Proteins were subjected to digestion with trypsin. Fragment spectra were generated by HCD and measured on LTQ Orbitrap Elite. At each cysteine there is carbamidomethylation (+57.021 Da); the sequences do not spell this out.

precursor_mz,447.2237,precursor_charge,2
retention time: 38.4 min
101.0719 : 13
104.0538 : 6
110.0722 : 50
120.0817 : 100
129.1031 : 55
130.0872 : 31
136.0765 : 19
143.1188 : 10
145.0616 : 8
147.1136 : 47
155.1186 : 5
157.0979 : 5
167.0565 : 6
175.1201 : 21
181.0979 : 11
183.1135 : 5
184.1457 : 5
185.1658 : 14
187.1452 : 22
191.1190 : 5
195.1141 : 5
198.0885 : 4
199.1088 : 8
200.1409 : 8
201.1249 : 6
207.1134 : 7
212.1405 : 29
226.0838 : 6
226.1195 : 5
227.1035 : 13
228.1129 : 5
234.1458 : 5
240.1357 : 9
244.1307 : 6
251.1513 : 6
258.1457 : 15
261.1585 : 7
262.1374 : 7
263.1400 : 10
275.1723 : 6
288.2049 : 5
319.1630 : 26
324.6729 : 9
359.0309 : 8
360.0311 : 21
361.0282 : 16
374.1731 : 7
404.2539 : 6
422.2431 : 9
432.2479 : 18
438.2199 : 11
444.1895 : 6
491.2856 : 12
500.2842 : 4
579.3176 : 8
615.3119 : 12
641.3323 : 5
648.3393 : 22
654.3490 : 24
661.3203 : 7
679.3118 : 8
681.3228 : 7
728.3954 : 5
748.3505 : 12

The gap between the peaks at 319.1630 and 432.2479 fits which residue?
The residue mass of leucine or isoleucine (L/I) is 113.0841, which matches the gap of 113.0849.

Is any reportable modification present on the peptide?
No.

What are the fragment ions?
147.11 y1+, 319.16 y3+, 432.25 y4+, 579.32 y5+, 129.10 y1-H2O+, 130.09 y1-NH3+, 244.13 y2-H2O+, 748.35 y7-NH3+, 226.08 b2-H2O+, 444.19 b4-H2O+, 101.07 a1+, 438.22 precursor-H2O++, 120.08 immonium F

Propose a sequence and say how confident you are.
QDAFLGDK
Match confidence: 0.99

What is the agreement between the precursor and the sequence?
We calculate m/z 447.2218, so the error is +4.2 ppm.

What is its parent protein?
Peroxisomal membrane protein 4 (CAALFM_C703260CA, Q5A5F3), residues 80 to 87.

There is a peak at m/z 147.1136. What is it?
That's y1+ at m/z 147.1136, in other words the last residue (K), charge 1+.

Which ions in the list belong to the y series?
y1, y3, y4 and y5.